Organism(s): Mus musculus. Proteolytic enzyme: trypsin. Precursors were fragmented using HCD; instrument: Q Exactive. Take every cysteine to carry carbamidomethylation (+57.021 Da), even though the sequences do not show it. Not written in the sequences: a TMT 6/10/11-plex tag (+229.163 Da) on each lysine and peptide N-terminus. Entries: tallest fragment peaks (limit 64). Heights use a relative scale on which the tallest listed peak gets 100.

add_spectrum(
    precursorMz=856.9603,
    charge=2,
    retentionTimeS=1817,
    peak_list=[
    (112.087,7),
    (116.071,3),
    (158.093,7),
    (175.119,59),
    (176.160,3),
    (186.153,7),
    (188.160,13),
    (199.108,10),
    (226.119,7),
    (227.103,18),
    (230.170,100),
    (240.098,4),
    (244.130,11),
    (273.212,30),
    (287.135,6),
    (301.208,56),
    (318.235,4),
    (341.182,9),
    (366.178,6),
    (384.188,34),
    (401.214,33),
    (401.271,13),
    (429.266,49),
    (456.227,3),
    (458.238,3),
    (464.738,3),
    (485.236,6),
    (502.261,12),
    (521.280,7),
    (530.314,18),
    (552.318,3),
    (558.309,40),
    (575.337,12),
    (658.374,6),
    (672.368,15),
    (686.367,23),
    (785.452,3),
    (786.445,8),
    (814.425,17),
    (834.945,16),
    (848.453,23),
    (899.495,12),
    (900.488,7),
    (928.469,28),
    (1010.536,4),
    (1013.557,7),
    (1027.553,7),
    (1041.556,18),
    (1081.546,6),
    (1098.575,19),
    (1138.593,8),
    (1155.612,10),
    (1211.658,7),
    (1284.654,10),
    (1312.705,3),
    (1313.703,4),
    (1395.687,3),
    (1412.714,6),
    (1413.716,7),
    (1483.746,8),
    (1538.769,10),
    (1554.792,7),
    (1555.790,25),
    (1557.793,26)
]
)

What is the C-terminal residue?
Residue: arginine (R).

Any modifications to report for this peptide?
Modifications to report: none.

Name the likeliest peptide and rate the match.
#1 AQEQQNLGLTPER, 0.99

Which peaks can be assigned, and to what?
112.087 = immonium R-NH3; 158.093 = y1-NH3; 175.119 = y1; 199.108 = int(TP); 227.103 = int(PE); 230.170 = whole tag; 273.212 = a1; 287.135 = y2-NH3; 301.208 = b1; 384.188 = y3-NH3; 401.214 = y3; 401.271 = a2; 429.266 = b2; 485.236 = y4-NH3; 502.261 = y4; 530.314 = a3; 558.309 = b3; 658.374 = a4; 672.368 = y6; 686.367 = b4; 785.452 = y7; 814.425 = b5; 848.453 = parent-NH3++; 899.495 = y8; 928.469 = b6; 1010.536 = y9-NH3; 1013.557 = a7; 1027.553 = y9; 1041.556 = b7; 1081.546 = b8-NH3; 1098.575 = b8; 1138.593 = y10-NH3; 1155.612 = y10; 1211.658 = b9; 1284.654 = y11; 1312.705 = b10; 1313.703 = b10 13C; 1395.687 = y12-NH3; 1412.714 = y12; 1413.716 = y12 13C